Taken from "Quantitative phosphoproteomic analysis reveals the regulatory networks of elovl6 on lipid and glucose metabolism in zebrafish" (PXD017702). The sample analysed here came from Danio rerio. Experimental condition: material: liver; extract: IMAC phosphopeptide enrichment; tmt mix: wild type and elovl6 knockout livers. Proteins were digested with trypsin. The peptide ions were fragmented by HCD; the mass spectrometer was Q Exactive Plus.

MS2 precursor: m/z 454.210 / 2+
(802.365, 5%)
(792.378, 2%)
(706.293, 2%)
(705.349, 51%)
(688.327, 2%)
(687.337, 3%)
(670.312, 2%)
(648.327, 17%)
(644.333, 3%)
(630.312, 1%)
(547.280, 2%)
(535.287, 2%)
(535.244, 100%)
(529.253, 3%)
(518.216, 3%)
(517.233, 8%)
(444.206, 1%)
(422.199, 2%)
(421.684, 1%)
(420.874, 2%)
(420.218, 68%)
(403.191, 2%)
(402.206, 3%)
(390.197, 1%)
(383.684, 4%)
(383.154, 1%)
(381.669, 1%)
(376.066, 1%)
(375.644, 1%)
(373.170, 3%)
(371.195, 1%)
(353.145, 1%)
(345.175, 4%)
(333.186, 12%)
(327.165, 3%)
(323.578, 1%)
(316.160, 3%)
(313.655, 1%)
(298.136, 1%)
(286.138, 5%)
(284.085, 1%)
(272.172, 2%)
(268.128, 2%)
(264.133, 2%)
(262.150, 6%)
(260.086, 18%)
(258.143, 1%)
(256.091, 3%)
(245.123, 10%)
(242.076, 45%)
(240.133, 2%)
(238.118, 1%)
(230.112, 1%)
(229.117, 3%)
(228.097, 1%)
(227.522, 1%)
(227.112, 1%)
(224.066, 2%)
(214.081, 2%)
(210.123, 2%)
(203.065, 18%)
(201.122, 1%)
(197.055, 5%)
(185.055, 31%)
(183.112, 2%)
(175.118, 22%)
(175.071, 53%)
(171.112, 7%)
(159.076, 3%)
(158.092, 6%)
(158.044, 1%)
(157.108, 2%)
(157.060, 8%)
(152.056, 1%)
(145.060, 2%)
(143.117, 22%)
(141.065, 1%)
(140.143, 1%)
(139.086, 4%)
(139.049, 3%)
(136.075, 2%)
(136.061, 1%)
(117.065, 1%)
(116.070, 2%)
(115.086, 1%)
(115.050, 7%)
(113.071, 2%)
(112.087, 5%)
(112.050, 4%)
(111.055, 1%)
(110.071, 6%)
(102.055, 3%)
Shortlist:
1. DSGLDSASR - 0.99
Modified residues: none; Theoretical neutral mass: 906.4043 Da; Share of listed intensity explained: 82%; Cleavages seen: 8 of 8; Taxon: Danio rerio; Measured neutral mass: 906.405 Da
What each peak is: 535.244 is y5 | 420.218 is y4 | 175.071 is a2 | 705.349 is y7 | 242.076 is b3-H2O | 185.055 is b2-H2O | 175.118 is y1 | 143.117 is internal-GL-CO | 203.065 is b2 | 260.086 is b3 | 648.327 is y6 | 333.186 is y3 | 245.123 is y2-NH3 | 517.233 is y5-H2O | 171.112 is internal-GL | 158.092 is y1-NH3 | 262.150 is y2 | 112.087 is imm R-NH3 | 286.138 is internal-GLD | 345.175 is a4 | 687.337 is y7-H2O | 373.170 is b4 | 159.076 is internal-SA | 316.160 is y3-NH3 | 229.117 is internal-LD | 402.206 is y4-H2O | 518.216 is y5-NH3 | 688.327 is y7-NH3 | 268.128 is y5++ | 792.378 is y8 | 403.191 is y4-NH3 | 157.108 is y1-H2O | 145.060 is internal-SG | 240.133 is internal-SGL-H2O | 117.065 is internal-SG-CO | 258.143 is internal-SGL | 630.312 is y6-H2O | 201.122 is internal-LD-CO | 141.065 is internal-SA-H2O